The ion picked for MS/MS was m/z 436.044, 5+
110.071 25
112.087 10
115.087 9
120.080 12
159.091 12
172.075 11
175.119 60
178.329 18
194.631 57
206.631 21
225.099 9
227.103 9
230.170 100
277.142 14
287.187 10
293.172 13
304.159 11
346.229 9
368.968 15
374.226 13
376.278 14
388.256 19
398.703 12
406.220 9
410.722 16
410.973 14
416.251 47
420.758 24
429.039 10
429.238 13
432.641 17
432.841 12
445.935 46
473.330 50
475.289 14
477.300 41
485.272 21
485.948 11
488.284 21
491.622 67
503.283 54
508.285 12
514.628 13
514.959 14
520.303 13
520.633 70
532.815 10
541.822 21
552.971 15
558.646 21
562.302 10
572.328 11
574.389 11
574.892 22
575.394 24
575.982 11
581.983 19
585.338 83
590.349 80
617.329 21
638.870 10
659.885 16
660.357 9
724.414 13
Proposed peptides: {"[TMT6plex]-WSNSHRPELVRPALER": "confident, 99%"}
Mods: a TMT 6/10/11-plex tag on the N-terminus; Calculated monoisotopic mass: 2175.1864 Da; Bond coverage: 13 of 15; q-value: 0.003; Protein match: Aldo-keto reductase family 1 member C2 (AKR1C2, P52895); Protein's organism: Homo sapiens
Marked peaks: imm(H) at 110.07, imm(R-NH3) at 112.09, imm(W) at 159.09, y1 at 175.12, internal SH at 225.10, internal PE at 227.10, cleaved tag at 230.17, y5^2+ at 293.17, y2 at 304.16, a1 at 388.26, b1 at 416.25, y7^2+ at 420.76, prec-NH3^5+ at 432.64, prec-NH3^5+ isotope at 432.84, y11^3+ at 445.94, a2 at 475.29, y8^2+ at 477.30, b2-H2O at 485.27, y4 at 488.28, y12^3+ at 491.62, b2 at 503.28, y13^3+ at 520.63, y9-H2O^2+ at 532.82, y9^2+ at 541.82, y14^3+ at 558.65, y5 at 585.34, y10^2+ at 590.35, b3 at 617.33, y11-NH3^2+ at 659.89, y6-NH3 at 724.41

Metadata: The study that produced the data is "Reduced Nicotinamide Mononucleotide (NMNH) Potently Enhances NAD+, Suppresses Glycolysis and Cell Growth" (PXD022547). Species of origin: Homo sapiens. Recorded for this sample: material: cultured cells. The peptides come from proteins digested with trypsin. Acquired on Orbitrap Fusion Lumos with HCD.